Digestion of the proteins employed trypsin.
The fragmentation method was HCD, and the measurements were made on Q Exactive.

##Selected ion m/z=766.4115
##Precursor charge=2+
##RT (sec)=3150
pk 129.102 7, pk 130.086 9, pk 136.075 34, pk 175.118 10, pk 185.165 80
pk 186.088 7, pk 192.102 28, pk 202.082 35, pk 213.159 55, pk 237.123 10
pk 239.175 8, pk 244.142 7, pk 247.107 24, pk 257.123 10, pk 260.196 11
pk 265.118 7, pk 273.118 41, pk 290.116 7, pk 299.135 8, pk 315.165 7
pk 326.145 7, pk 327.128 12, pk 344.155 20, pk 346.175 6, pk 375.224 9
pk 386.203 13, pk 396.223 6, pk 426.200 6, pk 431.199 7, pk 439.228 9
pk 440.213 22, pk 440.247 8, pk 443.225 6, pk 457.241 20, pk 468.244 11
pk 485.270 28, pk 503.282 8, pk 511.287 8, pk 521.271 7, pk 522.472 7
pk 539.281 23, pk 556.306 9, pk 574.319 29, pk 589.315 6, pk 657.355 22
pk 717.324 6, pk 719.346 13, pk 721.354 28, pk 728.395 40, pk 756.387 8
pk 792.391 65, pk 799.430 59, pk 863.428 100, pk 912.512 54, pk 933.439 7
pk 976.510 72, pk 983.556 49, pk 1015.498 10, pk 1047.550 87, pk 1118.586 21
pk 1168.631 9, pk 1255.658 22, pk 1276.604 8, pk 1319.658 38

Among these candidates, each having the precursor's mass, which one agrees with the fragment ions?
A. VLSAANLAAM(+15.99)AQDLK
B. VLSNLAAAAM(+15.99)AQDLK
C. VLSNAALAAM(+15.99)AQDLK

C, peptide VLSNAALAAM(+15.99)AQDLK. Matched b and y ions stand at 11 for A, 10 for B and 14 for C.

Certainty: very high
What each peak is: [(863.43, "y8"), (1047.55, "y10"), (185.17, "a2"), (976.51, "y9"), (792.39, "y7"), (799.43, "y8-CH4SO"), (213.16, "b2"), (912.51, "y9-CH4SO"), (983.56, "y10-CH4SO"), (273.12, "int(SNA)"), (728.40, "y7-CH4SO"), (1319.66, "y13"), (202.08, "int(SN)"), (574.32, "y5"), (485.27, "b5"), (721.35, "y6"), (539.28, "b6-NH3"), (657.36, "y6-CH4SO"), (1255.66, "y13-CH4SO"), (1118.59, "y11"), (344.16, "int(SNAA)"), (386.20, "int(LSNA)"), (260.20, "y2"), (468.24, "b5-NH3"), (257.12, "int(NAA)"), (1168.63, "y12-CH4SO"), (130.09, "y1-NH3"), (556.31, "b6"), (375.22, "y3"), (503.28, "y4"), (186.09, "int(NA)"), (315.17, "int(LSN)"), (129.10, "y1-H2O"), (290.12, "int(AAM(+15.99))"), (396.22, "b4-H2O")]